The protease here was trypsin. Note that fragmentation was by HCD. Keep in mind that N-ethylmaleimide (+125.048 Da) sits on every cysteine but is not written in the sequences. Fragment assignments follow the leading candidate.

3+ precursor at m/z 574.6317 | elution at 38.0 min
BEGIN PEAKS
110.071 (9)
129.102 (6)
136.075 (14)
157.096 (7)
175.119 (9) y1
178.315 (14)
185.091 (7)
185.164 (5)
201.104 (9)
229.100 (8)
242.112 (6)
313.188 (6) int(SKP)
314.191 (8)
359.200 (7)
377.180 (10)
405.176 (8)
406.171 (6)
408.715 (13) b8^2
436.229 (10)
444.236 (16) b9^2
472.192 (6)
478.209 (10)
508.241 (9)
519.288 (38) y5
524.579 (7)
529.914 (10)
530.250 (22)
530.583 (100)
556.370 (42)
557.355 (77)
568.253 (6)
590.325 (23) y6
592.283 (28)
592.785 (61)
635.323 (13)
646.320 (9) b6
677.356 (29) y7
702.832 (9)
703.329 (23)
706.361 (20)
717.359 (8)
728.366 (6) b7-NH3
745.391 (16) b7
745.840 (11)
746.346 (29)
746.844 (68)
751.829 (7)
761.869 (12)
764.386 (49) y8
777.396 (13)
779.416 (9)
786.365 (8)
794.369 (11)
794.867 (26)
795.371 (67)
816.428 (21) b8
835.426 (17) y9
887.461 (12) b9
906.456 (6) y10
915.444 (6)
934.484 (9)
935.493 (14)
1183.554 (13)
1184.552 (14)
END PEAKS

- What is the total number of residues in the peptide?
  It has 18 residues.

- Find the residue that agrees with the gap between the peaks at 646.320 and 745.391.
  Spacing 99.071 -> valine (V), residue mass 99.068.

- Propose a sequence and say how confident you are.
  FSKPDAVAAASSAGTSVR
Reliability: very strong

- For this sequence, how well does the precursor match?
  By calculation the m/z is 574.6321, which means an error of -0.7 ppm.

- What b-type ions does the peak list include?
  b6, b7, b8 and b9.

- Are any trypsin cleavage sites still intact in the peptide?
  It has none.